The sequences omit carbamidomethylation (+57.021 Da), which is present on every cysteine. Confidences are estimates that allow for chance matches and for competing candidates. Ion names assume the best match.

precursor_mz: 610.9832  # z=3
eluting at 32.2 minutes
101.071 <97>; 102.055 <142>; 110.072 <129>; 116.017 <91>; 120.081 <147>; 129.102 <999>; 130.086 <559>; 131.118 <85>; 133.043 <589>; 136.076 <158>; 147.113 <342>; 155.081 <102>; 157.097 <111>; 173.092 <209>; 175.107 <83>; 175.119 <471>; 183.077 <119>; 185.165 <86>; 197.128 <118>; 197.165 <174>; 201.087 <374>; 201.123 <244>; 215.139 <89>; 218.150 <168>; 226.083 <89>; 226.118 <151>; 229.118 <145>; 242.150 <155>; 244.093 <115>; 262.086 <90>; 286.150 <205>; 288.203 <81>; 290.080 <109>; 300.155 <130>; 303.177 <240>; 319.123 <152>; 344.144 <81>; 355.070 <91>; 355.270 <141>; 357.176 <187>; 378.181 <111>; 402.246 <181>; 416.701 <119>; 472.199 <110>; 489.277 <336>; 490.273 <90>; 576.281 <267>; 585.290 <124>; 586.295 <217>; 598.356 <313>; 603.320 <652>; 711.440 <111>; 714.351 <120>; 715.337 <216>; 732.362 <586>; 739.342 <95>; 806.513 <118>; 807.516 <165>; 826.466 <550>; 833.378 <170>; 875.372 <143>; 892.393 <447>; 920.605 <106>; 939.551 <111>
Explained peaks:
imm Q: 101.07
imm E: 102.06
imm C(cam): 133.04
y1: 175.12
y2-NH3: 286.15
y2: 303.18
int(DID): 344.14
b3: 355.27
int(IQD): 357.18
y3: 402.25
y4: 489.28
y5-NH3: 586.30
b5: 598.36
y5: 603.32
b6: 711.44
y6-H2O: 714.35
y6-NH3: 715.34
y6: 732.36
b7: 826.47
y7-NH3: 875.37
y7: 892.39
b8: 939.55
Leading candidate: KIIQDIDLCENSVQR
How sure: confident
Other candidates: none found
Mods: only the fixed ones
Precursor error: -1.5 ppm
Protein: Tumor necrosis factor receptor superfamily member 11B (TNFRSF11B, O00300)
Location: 269-283
Observed mass: 1829.928 Da
Order not fixed by the main ion series: K1-I3, Q4-D5

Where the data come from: Source species: Homo sapiens. Sample details: material: cell culture supernatant; extract: secreted protein fraction; treatment: interleukin 1-beta; method: data-dependent LC-MS/MS, Q Exactive, label-free. The peptides come from proteins digested with trypsin. For these spectra the fragmentation method was HCD.